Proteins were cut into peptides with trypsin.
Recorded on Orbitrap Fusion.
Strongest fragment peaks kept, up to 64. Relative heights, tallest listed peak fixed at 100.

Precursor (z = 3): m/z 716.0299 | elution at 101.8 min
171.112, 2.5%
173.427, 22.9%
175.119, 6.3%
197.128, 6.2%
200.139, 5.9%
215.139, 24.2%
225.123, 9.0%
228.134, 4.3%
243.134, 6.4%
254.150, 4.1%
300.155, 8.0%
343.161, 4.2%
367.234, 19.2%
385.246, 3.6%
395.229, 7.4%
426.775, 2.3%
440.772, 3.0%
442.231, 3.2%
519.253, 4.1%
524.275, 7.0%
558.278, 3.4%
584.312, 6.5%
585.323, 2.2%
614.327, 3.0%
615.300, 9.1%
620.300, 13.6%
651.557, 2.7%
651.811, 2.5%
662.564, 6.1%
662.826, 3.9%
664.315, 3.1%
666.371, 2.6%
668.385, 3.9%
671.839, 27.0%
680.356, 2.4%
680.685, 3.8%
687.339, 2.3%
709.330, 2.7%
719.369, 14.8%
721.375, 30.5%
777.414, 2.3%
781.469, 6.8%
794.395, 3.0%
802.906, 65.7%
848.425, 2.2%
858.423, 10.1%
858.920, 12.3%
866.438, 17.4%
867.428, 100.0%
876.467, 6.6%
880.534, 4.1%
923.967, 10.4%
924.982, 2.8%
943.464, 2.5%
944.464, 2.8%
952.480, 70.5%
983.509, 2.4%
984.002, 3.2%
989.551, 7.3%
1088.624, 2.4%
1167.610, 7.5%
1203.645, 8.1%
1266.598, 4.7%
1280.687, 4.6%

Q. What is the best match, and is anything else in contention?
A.
* ELGIEYVINSREENPVER (confidence 0.99)

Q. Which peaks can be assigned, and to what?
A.
175.119	y1
614.327	y5
558.278	y9^2
615.300	y10^2
671.839	y11^2
721.375	y12^2
802.906	y13^2
867.428	y14^2
923.967	y15^2
952.480	y16^2
243.134	b2
300.155	b3
794.395	y13-17^2
858.423	y14-18^2
858.920	y14-17^2
225.123	b2-18
395.229	b4-18
524.275	b5-18
687.339	b6-18
215.139	a2
197.128	int. PV
200.139	int. IN-28
228.134	int. IN
Likely co-fragmented peptide: LGNRVQLVGDDLFVTNTER/3 at m/z 716.05, with b2 171.112, y4 519.253, y5 620.300, b6 668.385, y6 719.369, b7 781.469, y7 866.438, b8 880.534, b11 1167.610, y11 1266.598